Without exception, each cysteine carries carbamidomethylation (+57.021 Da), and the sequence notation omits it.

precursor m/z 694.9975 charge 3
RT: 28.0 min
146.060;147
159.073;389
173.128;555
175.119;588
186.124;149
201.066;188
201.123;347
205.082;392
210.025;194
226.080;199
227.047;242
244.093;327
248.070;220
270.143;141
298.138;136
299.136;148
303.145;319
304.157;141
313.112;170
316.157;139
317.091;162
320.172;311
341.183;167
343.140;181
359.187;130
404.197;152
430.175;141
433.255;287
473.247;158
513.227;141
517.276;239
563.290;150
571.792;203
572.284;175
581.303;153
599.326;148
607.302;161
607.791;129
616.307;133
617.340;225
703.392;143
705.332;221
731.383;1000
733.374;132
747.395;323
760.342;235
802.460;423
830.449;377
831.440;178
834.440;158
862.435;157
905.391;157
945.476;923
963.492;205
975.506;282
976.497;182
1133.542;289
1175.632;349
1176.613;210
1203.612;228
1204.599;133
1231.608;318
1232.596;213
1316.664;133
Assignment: YRLPSNVDQSALSCSLSAD - 90%
Molecular formula: C86H139N25O33S | Calculated mass: 2081.9688 Da | Precursor error: +0.9 ppm | Share of listed intensity explained: 39% | Bond coverage: 8 of 18 | Neutral mass: 2081.971 Da | Peptide ends: one end was not made by the enzyme | Order not shown by the fragments: Y1-R2, P4-S5, Q9-A11, L12-S17, A18-D19
Explained peaks: y2 (205.082); int(PSN) (299.136); b2-NH3 (303.145); b2 (320.172); b3 (433.255); b8^2+ (473.247); int(PSNVD) (513.227); b5-H2O (599.326); b11-H2O^2+ (607.302); b11-NH3^2+ (607.791); b11^2+ (616.307); b5 (617.340); a6 (703.392); b6 (731.383); a7 (802.460); b7 (830.449); y9-H2O (905.391); b8 (945.476); a11 (1203.612); b11 (1231.608)

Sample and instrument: Taxonomy: Mus musculus. Recorded for this sample: strain: C57BL/6J; material: retina; extract: global proteome (no glycan enrichment). The proteins underwent trypsin digestion. The mass spectrometer used was LTQ Orbitrap Velos, with HCD as the fragmentation method.